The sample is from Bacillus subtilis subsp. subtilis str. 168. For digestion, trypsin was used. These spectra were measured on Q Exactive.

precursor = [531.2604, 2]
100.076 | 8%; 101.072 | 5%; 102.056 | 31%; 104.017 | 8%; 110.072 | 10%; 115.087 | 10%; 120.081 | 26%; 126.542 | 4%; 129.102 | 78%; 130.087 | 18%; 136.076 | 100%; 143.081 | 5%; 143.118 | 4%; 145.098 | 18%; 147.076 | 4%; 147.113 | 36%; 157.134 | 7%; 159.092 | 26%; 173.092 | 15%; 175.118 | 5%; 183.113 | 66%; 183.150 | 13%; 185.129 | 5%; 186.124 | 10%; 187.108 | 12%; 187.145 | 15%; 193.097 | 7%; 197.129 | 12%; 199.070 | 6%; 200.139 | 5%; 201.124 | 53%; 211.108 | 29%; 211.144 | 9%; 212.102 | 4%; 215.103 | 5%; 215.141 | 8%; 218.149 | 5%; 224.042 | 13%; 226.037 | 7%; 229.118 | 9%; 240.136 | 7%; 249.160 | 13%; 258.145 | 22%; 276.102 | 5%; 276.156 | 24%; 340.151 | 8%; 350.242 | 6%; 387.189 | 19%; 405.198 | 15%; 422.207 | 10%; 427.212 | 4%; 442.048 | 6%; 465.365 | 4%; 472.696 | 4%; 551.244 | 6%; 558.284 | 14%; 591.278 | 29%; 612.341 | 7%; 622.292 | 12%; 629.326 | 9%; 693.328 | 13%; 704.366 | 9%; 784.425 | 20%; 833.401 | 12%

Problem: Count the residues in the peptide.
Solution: 8 amino acid residues.

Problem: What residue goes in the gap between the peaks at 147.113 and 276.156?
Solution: The spacing of 129.043 matches glutamate (E), whose residue mass is 129.043.

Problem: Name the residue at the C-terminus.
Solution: Lysine, i.e. K.

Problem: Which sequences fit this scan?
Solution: EVELWEEK (0.99)

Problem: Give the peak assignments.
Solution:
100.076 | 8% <?>; 101.072 | 5% <?>; 102.056 | 31% <a1+>; 104.017 | 8% <?>; 110.072 | 10% <?>; 115.087 | 10% <?>; 120.081 | 26% <?>; 126.542 | 4% <?>; 129.102 | 78% <y1-H2O+>; 130.087 | 18% <y1-NH3+>; 136.076 | 100% <?>; 143.081 | 5% <?>; 143.118 | 4% <?>; 145.098 | 18% <?>; 147.076 | 4% <?>; 147.113 | 36% <y1+>; 157.134 | 7% <?>; 159.092 | 26% <imm W>; 173.092 | 15% <?>; 175.118 | 5% <?>; 183.113 | 66% <?>; 183.150 | 13% <?>; 185.129 | 5% <?>; 186.124 | 10% <?>; 187.108 | 12% <?>; 187.145 | 15% <?>; 193.097 | 7% <?>; 197.129 | 12% <?>; 199.070 | 6% <?>; 200.139 | 5% <?>; 201.124 | 53% <a2+>; 211.108 | 29% <b2-H2O+>; 211.144 | 9% <?>; 212.102 | 4% <?>; 215.103 | 5% <?>; 215.141 | 8% <?>; 218.149 | 5% <?>; 224.042 | 13% <?>; 226.037 | 7% <?>; 229.118 | 9% <b2+>; 240.136 | 7% <?>; 249.160 | 13% <?>; 258.145 | 22% <y2-H2O+>; 276.102 | 5% <?>; 276.156 | 24% <y2+>; 340.151 | 8% <b3-H2O+>; 350.242 | 6% <?>; 387.189 | 19% <y3-H2O+>; 405.198 | 15% <y3+>; 422.207 | 10% <?>; 427.212 | 4% <?>; 442.048 | 6% <?>; 465.365 | 4% <?>; 472.696 | 4% <?>; 551.244 | 6% <?>; 558.284 | 14% <?>; 591.278 | 29% <y4+>; 612.341 | 7% <?>; 622.292 | 12% <?>; 629.326 | 9% <?>; 693.328 | 13% <?>; 704.366 | 9% <y5+>; 784.425 | 20% <?>; 833.401 | 12% <y6+>

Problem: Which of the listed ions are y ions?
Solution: y1, y2, y3, y4, y5 and y6.

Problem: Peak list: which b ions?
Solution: b2.